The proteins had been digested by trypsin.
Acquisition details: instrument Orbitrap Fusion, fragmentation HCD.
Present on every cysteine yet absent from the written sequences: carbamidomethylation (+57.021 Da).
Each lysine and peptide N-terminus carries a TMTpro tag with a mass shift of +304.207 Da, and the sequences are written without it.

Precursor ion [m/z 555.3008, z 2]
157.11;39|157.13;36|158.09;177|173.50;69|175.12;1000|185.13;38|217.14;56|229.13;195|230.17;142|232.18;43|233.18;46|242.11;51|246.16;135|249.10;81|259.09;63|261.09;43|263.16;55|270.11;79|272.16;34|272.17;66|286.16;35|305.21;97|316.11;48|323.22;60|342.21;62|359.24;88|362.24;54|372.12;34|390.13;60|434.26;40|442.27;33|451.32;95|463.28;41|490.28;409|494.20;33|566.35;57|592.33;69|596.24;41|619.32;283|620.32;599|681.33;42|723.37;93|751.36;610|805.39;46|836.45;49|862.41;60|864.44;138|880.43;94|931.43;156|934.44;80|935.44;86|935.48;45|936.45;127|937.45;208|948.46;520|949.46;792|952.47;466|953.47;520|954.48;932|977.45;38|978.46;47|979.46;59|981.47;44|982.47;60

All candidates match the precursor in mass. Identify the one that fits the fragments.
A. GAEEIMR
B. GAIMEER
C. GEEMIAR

Candidate C. Ion types: b and y; matched: 3 for A, 3 for B and 10 for C.

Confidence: 99%
Assigned peaks:
- y1-H2O, 157.11
- y1-NH3, 158.09
- y1, 175.12
- y2-NH3, 229.13
- y2, 246.16
- tag ion, 305.21
- y3-NH3, 342.21
- y3, 359.24
- b1, 362.24
- int. EEM-H2O, 372.12
- int. EEM, 390.13
- a2, 463.28
- y4, 490.28
- a3, 592.33
- y5, 619.32
- b3, 620.32
- a4, 723.37
- b4, 751.36
- a5, 836.45
- b5, 864.44
- b6, 935.48